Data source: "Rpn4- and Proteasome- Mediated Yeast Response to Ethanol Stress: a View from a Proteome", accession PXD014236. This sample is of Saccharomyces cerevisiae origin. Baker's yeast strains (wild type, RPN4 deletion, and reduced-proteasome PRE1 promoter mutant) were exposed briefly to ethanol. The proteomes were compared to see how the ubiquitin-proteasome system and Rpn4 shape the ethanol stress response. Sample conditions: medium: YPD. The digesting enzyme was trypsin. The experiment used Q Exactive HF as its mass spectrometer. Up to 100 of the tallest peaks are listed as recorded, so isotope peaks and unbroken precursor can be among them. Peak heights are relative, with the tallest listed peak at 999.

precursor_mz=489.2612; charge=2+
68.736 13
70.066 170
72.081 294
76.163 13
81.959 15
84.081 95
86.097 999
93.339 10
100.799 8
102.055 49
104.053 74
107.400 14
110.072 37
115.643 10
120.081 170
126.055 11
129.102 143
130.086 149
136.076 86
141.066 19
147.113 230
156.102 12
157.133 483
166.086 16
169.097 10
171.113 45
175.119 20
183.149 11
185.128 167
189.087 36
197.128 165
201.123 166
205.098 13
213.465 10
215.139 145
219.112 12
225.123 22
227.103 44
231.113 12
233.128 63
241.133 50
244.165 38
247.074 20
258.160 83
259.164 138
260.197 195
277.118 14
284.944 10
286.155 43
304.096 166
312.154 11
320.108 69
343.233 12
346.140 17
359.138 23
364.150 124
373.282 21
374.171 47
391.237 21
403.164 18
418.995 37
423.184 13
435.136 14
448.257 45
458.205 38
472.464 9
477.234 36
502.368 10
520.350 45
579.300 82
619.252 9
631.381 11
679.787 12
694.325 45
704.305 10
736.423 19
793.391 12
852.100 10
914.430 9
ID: ALVDMGMLK
Confidence in the match: 99%
Modified residues: none; Formula: C42H76N10O12S2; Theoretical neutral mass: 976.5086 Da; Mass error: -0.7 ppm; Intensity explained: 59%; Bond coverage: 7 of 8; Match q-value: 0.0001; Protein: Saccharopine dehydrogenase [NADP(+), L-glutamate-forming] (LYS9, P38999); Protein positions: 256-264; Protein's organism: Saccharomyces cerevisiae
Identified fragments:
86.097: Imm-L/I
157.133: a2
72.081: Imm-V
147.113: y1
260.197: y2
185.128: b2
304.096: int(DMG)
130.086: y1-NH3
129.102: y1-H2O
84.081: Imm-K-NH3
579.300: y5
104.053: Imm-M
320.108: int(MGM)
448.257: y4
694.325: y6
391.237: y3
247.074: int(DM)
403.164: int(VDMG)
346.140: int(VDM)
435.136: int(DMGM)
793.391: y7